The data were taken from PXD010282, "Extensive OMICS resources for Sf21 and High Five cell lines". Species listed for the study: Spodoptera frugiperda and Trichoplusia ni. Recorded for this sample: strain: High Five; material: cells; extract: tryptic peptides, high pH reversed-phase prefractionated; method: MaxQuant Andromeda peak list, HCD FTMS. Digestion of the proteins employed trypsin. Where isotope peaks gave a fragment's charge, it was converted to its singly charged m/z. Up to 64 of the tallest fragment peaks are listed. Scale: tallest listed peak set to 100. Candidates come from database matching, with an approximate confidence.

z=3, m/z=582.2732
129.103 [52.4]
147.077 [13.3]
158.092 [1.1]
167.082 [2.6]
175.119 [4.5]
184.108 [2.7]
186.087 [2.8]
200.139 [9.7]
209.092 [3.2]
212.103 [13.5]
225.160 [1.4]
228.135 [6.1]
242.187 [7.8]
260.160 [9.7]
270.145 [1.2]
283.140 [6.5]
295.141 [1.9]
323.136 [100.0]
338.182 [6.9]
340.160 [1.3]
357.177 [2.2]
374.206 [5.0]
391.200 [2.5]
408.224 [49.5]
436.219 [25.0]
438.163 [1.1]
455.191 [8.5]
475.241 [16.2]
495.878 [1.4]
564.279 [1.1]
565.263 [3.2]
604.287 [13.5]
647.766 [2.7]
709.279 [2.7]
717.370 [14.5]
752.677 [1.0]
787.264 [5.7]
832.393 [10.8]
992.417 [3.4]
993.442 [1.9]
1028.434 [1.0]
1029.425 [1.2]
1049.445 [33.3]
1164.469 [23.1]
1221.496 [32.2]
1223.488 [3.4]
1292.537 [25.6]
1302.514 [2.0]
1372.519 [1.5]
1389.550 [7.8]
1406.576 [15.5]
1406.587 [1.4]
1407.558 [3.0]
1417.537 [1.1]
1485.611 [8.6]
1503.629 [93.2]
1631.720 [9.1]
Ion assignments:
y1 +R 175.119
y2 +Y 338.182
y3 +H 475.241
y4 +E 604.287
y5 +L 717.370
y6 +D 832.393
y7 +C[Carbamidomethyl] 992.417
y8 +G 1049.445
y9 +N[Deamidated] 1164.469
y10 +G 1221.496
y11 +A 1292.537
y12 +N 1406.576
y13 +P 1503.629
y14 +K 1631.720
b2 +LK 242.187
b10 1028.434
y1-NH3 158.092
y12-NH3 1389.550
y13-H2O 1485.611
b2-NH3 225.160
internal PN-CO 184.108
internal NA 186.087
internal PN 212.103
internal PNA 283.140
internal PNAG 340.160
internal PNAGN[Deamidated] 455.191
Candidate: LKPNAGN[Deamidated]GC[Carbamidomethyl]DLEHYR, 98%
PTMs: deamidation on N7 and carbamidomethylation on C9
Molecular formula: C73H113N23O25S
Monoisotopic mass: 1743.7999 Da
Explained intensity: 53%
Backbone bonds with an ion: 14 of 14
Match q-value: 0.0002
Protein: Nuclear migration protein nudC (LOC113494922, A0A7E5VLS0)
Location: 157-171
Organism: Trichoplusia ni
Measured neutral mass: 1743.798 Da